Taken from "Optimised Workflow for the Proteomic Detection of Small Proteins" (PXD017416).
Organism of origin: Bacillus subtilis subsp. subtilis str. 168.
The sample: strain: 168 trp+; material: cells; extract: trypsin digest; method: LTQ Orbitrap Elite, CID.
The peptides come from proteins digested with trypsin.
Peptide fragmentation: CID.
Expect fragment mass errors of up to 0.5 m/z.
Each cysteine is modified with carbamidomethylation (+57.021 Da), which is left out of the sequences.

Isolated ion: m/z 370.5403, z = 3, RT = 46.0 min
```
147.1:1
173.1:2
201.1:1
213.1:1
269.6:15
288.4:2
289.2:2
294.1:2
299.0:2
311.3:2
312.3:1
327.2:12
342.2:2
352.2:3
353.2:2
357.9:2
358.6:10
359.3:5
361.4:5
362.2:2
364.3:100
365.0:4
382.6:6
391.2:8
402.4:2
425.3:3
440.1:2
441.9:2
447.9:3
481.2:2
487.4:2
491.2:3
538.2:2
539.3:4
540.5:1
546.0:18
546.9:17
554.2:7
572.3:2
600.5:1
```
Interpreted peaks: 269.6: y4²⁺, 327.2: y5²⁺, 364.3: precursor-H2O³⁺, 391.2: y6²⁺, 425.3: y3, 447.9: y7²⁺, 491.2: y8²⁺, 554.2: b5-H2O, 572.3: b5
Putative peptide: QSIQDIHIR
Conf.: confident
Formula: C47H80N16O15
Matched intensity: 58%
Backbone bonds with an ion: 6 of 8
Taxon: Bacillus subtilis
Measured neutral mass: 1108.599 Da